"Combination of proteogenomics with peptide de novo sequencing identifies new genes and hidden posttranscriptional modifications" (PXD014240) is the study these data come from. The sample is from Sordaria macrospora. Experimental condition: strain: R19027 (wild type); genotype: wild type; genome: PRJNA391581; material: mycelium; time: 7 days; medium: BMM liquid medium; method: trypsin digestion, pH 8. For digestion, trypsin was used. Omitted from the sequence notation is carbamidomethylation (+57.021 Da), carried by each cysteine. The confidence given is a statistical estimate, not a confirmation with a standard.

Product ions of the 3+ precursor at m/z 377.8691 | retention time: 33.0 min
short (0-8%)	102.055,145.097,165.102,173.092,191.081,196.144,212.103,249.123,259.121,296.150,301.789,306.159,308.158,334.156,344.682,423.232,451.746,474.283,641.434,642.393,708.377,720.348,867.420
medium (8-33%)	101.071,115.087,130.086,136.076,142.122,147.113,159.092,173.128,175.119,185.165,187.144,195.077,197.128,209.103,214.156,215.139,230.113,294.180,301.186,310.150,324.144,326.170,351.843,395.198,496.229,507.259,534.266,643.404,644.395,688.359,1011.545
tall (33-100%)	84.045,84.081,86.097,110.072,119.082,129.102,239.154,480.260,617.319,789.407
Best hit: TQLTAHWFK (confident)
Calculated monoisotopic mass: 1130.5873 Da; Precursor error: -1.6 ppm; Backbone bonds with an ion: 7 of 8; Cleavage: one end was not made by the enzyme; Order not shown by the fragments: T1-Q2
Peaks accounted for:
- 84.045: immonium Q-17
- 84.081: immonium K-17
- 86.097: immonium L/I
- 101.071: immonium Q
- 110.072: immonium H
- 129.102: y1-18
- 130.086: y1-17
- 145.097: internal-TA-28
- 147.113: y1
- 159.092: immonium W
- 173.092: internal-TA
- 187.144: internal-LT-28
- 197.128: internal-LT-18
- 209.103: internal-AH
- 212.103: b2-18
- 215.139: internal-LT
- 230.113: b2
- 294.180: y2
- 296.150: internal-HW-28
- 306.159: internal-WF-28
- 310.150: internal-TAH
- 324.144: internal-HW
- 326.170: b3-17
- 334.156: internal-WF
- 344.682: y5^2+
- 423.232: internal-LTAH
- 451.746: y7^2+
- 480.260: y3
- 496.229: internal-TAHW
- 507.259: y8-17^2+
- 617.319: y4
- 688.359: y5
- 789.407: y6